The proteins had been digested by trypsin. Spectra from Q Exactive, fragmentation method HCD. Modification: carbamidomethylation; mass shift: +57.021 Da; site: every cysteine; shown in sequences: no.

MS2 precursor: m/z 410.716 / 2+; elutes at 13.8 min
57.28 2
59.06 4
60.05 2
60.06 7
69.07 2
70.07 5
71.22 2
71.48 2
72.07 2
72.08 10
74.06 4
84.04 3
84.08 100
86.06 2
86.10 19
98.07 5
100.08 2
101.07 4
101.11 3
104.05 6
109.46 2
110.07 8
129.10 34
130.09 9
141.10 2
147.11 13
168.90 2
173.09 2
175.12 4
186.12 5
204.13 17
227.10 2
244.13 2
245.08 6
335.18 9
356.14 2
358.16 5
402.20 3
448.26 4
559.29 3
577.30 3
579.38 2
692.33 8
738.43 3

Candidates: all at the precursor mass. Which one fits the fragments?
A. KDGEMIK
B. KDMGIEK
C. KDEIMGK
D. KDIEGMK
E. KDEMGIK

Option C: KDEIMGK. Ion matches (b and y): 4 for A, 4 for B, 7 for C, 5 for D and 5 for E.

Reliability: very high
Explained peaks: 84.04 E-H2O immonium, 84.08 K-NH3 immonium, 86.10 L/I immonium, 101.11 a(1), 104.05 M immonium, 129.10 y(1)-H2O, 130.09 y(1)-NH3, 147.11 y(1), 186.12 y(2)-H2O, 204.13 y(2), 227.10 b(2)-NH3, 244.13 b(2), 335.18 y(3), 356.14 b(3)-NH3, 358.16 DEI internal, 402.20 parent-NH3 2+, 448.26 y(4), 559.29 y(5)-H2O, 577.30 y(5), 692.33 y(6)